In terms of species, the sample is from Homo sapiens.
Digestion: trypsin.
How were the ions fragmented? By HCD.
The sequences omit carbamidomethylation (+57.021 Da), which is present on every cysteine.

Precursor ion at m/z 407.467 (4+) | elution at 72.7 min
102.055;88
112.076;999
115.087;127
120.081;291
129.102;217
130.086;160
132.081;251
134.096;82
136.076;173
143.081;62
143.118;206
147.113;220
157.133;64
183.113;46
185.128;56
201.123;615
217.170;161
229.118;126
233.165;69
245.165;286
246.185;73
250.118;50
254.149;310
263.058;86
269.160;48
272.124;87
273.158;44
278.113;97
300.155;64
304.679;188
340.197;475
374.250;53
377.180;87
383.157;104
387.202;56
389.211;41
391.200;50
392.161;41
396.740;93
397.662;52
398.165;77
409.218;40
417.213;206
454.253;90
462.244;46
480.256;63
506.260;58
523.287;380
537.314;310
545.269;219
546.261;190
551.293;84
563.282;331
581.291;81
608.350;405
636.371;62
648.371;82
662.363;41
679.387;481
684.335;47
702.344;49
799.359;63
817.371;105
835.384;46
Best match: (+42.01)-EKYEKDIAAYRAK, very strong, 99%
Mods: acetylation on the N-terminus | Cleavages seen: 8 of 12 | Order not fixed by the main ion series: E1-K2, Y3-K5, R11-A12
Fragment assignments: 201.123 y(2)-NH3, 679.387 y(6), 340.197 y(6)++, 608.350 y(5), 537.314 y(4), 147.113 y(1), 129.102 y(1)-H2O, 304.679 y(5)++, 136.076 imm(Y), 130.086 y(1)-NH3, 817.371 b(6)-H2O, 396.740 y(7)++, 454.253 y(8)++, 102.055 imm(E), 300.155 b(2), 374.250 y(3), 702.344 b(5)-H2O, 269.160 y(4)++, 462.244 AAYR internal, 835.384 b(6), 662.363 y(6)-NH3